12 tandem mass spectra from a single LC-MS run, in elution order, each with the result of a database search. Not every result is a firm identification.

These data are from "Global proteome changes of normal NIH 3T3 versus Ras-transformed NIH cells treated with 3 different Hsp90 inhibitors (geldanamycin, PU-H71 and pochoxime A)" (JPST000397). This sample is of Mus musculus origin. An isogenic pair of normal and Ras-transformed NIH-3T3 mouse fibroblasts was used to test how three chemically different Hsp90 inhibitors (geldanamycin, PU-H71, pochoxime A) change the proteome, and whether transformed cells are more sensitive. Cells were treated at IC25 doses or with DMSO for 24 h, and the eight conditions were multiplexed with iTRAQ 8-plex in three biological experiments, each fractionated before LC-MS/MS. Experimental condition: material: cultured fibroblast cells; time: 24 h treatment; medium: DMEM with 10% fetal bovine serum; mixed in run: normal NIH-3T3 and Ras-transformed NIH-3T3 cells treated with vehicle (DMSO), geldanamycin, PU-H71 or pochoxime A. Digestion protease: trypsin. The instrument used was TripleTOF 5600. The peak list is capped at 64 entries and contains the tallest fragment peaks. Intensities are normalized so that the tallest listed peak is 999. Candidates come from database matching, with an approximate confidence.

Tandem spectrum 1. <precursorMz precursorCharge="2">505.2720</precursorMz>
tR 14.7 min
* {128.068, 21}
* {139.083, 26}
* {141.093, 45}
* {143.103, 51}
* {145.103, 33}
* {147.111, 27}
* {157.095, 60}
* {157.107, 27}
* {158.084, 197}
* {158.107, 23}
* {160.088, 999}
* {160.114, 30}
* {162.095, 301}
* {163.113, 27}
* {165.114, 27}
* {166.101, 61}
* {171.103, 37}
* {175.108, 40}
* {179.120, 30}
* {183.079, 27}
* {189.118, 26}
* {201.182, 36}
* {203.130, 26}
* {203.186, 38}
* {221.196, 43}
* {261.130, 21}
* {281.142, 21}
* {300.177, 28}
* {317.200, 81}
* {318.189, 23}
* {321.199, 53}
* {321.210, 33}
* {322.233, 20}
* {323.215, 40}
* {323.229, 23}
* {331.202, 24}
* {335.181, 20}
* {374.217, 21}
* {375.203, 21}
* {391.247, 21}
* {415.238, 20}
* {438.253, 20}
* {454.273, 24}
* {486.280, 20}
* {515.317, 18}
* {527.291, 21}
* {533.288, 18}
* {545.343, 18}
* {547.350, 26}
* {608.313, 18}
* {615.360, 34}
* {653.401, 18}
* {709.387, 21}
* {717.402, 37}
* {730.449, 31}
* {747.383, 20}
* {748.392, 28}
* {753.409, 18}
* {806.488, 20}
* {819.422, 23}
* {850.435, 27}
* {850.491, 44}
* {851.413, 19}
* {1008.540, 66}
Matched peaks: none made
Call: no confident match

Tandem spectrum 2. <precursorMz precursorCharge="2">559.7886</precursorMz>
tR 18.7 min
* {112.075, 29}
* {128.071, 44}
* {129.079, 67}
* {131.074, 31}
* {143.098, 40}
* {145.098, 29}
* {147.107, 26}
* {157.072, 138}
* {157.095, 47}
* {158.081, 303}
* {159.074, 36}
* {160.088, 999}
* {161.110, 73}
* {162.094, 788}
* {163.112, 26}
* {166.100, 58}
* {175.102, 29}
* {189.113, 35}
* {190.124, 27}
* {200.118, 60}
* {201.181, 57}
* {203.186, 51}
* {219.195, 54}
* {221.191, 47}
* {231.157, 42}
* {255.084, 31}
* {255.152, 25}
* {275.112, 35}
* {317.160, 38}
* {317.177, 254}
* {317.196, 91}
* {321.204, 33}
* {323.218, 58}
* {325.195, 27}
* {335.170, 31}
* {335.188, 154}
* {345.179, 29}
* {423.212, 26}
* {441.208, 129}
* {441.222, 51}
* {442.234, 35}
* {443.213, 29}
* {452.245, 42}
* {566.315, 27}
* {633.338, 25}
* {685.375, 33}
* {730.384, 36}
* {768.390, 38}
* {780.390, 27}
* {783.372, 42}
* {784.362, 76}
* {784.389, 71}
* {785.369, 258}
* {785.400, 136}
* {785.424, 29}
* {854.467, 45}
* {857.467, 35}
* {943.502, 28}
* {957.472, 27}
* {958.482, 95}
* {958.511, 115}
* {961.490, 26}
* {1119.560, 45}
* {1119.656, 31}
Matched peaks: none made
Call: not identified

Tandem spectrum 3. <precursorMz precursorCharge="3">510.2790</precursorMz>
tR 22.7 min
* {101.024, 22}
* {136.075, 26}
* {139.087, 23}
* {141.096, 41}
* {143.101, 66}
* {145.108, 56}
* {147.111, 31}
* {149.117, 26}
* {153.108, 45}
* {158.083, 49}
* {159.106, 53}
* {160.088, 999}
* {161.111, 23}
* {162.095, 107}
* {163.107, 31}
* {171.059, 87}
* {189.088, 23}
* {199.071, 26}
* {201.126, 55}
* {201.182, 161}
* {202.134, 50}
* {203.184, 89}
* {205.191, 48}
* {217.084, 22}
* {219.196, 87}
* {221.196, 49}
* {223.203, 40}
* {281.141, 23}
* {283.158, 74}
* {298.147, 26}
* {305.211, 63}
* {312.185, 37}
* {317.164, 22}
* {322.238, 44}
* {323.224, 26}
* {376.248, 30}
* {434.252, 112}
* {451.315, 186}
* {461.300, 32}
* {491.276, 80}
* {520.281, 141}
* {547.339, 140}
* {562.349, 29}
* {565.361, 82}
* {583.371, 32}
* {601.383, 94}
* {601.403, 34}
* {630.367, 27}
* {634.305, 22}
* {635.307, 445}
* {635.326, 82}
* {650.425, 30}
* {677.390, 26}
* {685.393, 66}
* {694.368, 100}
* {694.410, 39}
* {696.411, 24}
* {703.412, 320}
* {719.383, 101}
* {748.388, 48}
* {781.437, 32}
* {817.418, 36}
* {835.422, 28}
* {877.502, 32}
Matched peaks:
451.315	y1+ +K[iTRAQ8plex]
694.410	y3+ +DQ
781.437	y4+ +S
491.276	b2+ +[iTRAQ8plex]-DA
748.388	b4+ +WA
835.422	b5+ +S
562.349	y2-NH3+
677.390	y3-NH3+
817.418	b5-H2O+
305.211	tag ion
Call: [iTRAQ8plex]-DAWASDQK[iTRAQ8plex]
Match probability: 50%

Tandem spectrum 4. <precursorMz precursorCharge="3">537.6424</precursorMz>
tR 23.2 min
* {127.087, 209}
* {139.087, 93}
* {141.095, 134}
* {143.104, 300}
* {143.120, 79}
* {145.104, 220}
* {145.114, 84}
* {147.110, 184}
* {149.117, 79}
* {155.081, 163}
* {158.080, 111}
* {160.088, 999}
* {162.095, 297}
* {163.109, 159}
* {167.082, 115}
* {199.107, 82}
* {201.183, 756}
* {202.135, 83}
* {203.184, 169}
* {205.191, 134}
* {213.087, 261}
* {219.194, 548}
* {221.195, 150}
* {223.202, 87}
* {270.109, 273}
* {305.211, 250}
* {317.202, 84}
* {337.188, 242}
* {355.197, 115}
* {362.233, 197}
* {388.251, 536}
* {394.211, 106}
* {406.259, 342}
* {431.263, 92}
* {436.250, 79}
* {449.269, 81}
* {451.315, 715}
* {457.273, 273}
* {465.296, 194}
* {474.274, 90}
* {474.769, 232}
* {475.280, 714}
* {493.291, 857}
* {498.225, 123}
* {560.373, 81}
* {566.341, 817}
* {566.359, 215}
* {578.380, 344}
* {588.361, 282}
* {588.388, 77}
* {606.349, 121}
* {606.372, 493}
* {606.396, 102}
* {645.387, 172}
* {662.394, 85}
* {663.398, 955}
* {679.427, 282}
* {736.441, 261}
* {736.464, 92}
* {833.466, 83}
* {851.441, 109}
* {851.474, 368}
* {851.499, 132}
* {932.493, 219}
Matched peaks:
451.315	y1+ +K[iTRAQ8plex]
566.341	y2+ +D
679.427	y3+ +L
736.441	y4+ +G
851.474	y5+ +D
932.493	b6+
662.394	y3-NH3+
833.466	y5-H2O+
305.211	tag ion
Call: [Acetyl]-DK[iTRAQ8plex]AVDGLDK[iTRAQ8plex]
Match probability: 70%

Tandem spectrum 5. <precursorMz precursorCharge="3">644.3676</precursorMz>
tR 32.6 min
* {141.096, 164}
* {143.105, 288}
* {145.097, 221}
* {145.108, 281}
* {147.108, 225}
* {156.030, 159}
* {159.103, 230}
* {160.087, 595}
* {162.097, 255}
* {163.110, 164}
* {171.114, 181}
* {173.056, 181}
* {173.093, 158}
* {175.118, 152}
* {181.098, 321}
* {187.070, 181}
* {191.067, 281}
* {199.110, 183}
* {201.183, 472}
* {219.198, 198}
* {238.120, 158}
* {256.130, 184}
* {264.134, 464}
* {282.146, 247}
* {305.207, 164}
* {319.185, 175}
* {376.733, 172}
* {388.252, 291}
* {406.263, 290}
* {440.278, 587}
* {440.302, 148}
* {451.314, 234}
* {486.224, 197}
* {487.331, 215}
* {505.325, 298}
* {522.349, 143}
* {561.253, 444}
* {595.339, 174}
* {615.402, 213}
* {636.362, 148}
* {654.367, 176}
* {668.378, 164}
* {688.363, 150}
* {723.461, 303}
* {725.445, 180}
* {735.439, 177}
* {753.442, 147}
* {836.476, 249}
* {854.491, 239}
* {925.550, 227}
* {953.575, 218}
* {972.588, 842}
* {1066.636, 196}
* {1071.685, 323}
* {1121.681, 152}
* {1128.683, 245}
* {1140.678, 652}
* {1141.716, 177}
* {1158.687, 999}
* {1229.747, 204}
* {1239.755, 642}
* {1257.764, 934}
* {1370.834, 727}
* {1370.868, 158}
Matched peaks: none made
Call: not identified

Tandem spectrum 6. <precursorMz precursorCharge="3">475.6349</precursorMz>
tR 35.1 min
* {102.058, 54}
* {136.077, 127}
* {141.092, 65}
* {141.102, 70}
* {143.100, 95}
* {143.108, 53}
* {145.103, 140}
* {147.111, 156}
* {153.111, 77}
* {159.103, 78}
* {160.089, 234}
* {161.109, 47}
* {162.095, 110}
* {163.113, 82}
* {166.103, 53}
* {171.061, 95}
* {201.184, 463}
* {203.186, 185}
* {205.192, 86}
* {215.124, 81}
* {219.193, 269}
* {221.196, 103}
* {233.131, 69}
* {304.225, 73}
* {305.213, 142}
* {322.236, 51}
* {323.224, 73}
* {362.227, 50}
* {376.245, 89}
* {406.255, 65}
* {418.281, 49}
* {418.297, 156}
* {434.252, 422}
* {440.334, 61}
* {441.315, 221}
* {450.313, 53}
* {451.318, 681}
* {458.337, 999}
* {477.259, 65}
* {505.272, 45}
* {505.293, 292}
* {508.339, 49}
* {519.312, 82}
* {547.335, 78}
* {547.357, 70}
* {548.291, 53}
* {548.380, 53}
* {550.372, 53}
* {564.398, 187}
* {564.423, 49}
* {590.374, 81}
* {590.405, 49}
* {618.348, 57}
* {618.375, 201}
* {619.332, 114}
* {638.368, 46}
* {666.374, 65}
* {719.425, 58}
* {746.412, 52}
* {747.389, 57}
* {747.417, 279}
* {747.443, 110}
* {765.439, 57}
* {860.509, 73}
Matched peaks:
451.318	y1+ +K[iTRAQ8plex]
564.398	y2+ +L
434.252	b1+ +[iTRAQ8plex]-E
505.293	b2+ +A
618.375	b3+ +L
747.417	b4+ +E
860.509	b5+ +L
406.255	a1+
590.374	a3+
719.425	a4+
305.213	tag ion
Call: [iTRAQ8plex]-EALELLK[iTRAQ8plex] isolated at M+1
Match probability: 90%
Molecular formula: C51[13C]14H114N14[15N]2O18; Residues whose order the peaks leave open: none

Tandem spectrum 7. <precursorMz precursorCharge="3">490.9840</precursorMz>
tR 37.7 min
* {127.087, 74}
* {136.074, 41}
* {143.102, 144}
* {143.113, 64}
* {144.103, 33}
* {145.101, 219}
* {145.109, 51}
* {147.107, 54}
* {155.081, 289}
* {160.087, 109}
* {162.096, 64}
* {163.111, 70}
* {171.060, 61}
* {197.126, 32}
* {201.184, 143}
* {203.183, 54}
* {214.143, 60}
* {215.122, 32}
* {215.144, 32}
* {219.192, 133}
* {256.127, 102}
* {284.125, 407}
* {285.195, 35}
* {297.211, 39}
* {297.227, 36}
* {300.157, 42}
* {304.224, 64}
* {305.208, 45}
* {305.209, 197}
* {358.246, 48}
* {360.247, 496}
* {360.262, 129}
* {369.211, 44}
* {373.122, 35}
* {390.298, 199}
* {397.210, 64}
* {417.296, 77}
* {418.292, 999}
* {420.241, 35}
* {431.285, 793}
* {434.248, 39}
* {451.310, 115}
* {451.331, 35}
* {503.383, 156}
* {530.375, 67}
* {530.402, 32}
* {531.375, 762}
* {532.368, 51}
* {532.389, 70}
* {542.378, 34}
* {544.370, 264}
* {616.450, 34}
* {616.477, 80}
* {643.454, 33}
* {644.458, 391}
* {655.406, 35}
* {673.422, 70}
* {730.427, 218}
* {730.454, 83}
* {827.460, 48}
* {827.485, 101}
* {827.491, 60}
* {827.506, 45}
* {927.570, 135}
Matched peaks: none made
Call: none found

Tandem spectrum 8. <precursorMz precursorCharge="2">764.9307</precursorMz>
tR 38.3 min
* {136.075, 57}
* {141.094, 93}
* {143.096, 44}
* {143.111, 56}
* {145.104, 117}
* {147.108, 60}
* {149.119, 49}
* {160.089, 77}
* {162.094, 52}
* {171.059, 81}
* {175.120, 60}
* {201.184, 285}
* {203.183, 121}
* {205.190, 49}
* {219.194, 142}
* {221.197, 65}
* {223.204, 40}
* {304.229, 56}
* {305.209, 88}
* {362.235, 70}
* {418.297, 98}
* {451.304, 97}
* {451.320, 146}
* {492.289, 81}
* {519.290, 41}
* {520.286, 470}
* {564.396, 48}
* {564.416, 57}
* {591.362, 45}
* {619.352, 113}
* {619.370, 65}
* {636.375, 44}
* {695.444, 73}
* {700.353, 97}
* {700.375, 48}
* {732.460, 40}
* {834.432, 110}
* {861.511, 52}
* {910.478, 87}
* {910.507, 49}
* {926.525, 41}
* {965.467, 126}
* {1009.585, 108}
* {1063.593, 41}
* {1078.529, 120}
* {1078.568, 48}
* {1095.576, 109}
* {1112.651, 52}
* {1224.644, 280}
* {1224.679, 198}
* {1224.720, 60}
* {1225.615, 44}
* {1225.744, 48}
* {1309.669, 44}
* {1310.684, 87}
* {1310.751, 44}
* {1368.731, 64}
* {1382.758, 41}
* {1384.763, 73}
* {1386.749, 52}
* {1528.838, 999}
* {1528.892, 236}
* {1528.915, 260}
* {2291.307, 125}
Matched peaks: none made
Call: not identified

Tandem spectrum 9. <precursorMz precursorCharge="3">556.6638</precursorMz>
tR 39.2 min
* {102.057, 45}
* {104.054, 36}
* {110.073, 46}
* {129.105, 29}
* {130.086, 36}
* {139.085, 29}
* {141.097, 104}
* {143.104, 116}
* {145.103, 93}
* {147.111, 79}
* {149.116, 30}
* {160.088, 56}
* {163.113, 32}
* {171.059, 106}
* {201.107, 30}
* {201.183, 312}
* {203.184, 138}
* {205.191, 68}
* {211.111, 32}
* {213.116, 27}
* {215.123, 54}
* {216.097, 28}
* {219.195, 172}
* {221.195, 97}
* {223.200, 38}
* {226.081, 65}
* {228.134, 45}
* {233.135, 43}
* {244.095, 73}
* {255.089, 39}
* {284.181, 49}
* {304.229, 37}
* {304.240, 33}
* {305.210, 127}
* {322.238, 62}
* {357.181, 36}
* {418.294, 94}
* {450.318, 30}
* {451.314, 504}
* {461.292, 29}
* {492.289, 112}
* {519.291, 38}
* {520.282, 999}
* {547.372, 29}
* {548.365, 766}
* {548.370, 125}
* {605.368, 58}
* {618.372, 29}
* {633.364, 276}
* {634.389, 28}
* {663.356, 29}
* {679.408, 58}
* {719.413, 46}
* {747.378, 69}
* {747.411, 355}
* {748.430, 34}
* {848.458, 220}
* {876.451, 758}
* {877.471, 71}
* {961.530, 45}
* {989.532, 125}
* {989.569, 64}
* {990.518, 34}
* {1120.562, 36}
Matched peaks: none made
Call: not identified

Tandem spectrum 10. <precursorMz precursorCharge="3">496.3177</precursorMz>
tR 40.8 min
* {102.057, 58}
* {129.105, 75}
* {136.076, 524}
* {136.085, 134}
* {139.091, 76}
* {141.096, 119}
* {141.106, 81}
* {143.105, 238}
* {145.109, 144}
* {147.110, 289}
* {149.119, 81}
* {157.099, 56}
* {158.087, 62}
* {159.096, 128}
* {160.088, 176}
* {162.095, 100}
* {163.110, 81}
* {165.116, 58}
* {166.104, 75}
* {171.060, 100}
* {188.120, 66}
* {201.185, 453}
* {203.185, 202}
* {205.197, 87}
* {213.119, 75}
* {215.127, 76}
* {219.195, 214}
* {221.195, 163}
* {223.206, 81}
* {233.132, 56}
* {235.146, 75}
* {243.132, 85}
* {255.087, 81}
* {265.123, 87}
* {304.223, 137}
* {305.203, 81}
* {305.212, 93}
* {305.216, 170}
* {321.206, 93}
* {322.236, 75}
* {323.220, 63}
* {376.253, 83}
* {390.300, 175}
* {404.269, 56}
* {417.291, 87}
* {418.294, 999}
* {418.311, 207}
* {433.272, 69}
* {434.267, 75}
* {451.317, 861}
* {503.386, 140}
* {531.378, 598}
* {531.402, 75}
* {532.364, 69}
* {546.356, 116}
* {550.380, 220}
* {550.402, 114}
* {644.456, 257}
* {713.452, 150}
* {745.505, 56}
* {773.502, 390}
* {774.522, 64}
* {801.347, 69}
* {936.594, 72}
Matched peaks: none made
Call: unassigned

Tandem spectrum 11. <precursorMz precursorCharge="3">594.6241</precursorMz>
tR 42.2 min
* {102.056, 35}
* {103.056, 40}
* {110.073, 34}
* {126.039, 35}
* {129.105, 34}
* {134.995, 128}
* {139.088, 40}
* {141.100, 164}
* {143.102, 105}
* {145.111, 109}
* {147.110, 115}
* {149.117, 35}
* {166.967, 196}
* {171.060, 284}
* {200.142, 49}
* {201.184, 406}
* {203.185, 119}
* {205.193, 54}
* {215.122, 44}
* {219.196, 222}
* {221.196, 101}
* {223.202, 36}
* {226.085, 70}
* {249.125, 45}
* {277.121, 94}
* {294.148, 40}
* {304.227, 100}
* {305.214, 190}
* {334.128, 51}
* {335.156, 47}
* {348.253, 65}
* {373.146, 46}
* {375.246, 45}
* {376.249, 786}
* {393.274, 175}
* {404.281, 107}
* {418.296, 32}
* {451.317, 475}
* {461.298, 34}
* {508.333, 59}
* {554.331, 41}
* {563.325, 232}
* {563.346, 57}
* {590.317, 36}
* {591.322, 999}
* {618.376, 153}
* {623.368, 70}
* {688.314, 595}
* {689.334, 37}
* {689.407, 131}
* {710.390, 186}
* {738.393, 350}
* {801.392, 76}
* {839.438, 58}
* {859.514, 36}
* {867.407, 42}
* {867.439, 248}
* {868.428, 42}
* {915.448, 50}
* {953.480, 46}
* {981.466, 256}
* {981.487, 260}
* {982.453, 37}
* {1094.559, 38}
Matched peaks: none made
Call: unidentified

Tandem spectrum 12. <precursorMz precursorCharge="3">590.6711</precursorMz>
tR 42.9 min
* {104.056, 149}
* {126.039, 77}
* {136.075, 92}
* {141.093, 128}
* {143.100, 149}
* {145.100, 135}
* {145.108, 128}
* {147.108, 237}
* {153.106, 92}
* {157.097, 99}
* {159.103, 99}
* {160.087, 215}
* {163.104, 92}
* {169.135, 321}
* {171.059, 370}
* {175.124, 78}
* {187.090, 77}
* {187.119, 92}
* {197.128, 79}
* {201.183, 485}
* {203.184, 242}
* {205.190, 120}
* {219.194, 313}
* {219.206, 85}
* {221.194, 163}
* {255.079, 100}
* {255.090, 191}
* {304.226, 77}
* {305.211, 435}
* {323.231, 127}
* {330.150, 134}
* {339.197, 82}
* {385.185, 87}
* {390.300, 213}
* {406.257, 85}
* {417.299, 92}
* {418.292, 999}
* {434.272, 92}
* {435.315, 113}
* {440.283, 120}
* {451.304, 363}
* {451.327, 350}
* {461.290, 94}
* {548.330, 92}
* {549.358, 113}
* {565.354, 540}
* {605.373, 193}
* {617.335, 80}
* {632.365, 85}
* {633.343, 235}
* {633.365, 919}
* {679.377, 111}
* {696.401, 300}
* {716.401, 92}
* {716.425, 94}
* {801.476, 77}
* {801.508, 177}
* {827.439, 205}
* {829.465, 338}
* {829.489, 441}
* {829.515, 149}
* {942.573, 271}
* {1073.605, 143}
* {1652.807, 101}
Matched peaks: none made
Call: unassigned